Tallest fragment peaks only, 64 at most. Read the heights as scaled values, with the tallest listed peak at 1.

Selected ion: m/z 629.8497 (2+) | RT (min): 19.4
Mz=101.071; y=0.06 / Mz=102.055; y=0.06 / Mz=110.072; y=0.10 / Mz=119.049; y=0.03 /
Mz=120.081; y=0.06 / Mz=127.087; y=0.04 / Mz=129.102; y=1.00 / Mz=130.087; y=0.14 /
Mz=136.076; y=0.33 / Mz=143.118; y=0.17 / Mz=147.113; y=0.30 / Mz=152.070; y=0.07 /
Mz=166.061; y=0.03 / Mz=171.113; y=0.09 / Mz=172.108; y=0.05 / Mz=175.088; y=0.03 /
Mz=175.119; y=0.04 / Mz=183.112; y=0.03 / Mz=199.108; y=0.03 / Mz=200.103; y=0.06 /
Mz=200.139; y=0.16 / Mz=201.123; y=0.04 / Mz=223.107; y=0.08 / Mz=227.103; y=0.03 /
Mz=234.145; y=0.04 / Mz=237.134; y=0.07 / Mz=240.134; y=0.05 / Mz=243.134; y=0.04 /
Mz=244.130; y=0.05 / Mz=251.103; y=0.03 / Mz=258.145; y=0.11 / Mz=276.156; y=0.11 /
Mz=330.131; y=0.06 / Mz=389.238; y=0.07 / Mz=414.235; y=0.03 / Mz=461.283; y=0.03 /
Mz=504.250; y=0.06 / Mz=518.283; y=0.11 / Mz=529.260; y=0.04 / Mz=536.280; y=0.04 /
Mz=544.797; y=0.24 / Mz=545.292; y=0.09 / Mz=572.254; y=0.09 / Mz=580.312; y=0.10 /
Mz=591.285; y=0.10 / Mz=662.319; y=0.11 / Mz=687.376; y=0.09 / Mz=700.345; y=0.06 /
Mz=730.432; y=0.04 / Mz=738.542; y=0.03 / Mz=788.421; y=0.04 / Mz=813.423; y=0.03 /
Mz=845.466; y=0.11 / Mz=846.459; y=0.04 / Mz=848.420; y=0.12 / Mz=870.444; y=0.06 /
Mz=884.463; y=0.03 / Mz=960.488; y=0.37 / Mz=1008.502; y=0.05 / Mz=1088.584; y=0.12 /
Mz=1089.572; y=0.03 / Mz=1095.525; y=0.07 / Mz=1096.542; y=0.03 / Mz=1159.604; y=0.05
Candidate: VAKDDVIEIEK, 0.99
PTMs: none
Elemental formula: C55H95N13O20
Bond coverage: 9 of 10
From protein: Large ribosomal subunit protein bL21 (rplU, E6MF20)
Location: 14-24
Observed mass: 1257.685 Da
Peak identities: imm. E 102.055, y1-18 129.102, y1-17 130.087, a2 143.118, y1 147.113, b2 171.113, y2-18 258.145, y2 276.156, internal-DDV 330.131, y3 389.238, b4 414.235, y4 518.283, b5 529.260, y9-17^2+ 536.280, y9^2+ 544.797, y10^2+ 580.312, y6 730.432, y7 845.466, b8 870.444, y8 960.488, y9 1088.584, y10 1159.604

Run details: The study's record names Anaerostipes caccae and Pseudoramibacter alactolyticus. Sample conditions: material: cells; time: mid-exponential phase. The proteins had been digested by trypsin. Spectra were recorded on Q Exactive using HCD fragmentation.